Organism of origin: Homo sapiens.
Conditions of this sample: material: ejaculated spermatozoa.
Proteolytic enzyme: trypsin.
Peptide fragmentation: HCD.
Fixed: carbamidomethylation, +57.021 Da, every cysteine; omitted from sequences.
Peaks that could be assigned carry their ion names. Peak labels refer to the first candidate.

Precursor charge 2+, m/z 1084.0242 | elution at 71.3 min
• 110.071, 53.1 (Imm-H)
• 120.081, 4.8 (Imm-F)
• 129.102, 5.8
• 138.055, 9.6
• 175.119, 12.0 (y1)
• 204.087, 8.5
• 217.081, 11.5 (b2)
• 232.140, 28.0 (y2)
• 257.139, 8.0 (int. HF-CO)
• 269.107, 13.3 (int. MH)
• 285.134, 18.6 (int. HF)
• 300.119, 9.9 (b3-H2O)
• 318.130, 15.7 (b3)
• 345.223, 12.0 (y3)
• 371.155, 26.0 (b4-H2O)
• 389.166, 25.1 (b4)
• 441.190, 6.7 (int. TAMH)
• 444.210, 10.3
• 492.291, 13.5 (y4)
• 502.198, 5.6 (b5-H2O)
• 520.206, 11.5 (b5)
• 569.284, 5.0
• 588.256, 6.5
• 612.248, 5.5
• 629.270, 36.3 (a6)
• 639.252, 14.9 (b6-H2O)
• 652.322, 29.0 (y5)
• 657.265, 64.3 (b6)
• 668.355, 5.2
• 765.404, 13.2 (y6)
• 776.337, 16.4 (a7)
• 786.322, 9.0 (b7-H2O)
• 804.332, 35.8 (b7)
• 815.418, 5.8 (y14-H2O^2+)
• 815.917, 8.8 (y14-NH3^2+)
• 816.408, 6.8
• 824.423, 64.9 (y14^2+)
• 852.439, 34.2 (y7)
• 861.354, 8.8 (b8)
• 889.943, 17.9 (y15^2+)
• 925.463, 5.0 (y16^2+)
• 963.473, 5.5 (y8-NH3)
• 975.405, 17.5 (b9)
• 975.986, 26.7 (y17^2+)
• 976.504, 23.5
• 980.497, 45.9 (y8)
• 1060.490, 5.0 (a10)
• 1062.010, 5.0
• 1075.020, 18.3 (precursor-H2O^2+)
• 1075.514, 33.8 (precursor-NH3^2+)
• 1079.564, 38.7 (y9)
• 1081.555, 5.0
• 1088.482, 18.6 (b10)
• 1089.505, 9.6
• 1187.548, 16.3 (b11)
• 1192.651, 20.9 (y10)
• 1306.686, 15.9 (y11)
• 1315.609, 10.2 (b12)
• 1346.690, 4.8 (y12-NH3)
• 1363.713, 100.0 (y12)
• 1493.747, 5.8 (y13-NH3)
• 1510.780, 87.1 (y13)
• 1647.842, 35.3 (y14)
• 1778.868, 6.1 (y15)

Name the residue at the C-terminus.
R (arginine).

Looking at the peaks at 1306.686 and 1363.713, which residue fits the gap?
A gap of 57.027 fits glycine (G), residue mass 57.021.

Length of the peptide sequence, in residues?
Residues: 19.

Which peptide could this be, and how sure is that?
#1 TDTAMHFGNLVQSICFLGR (99%)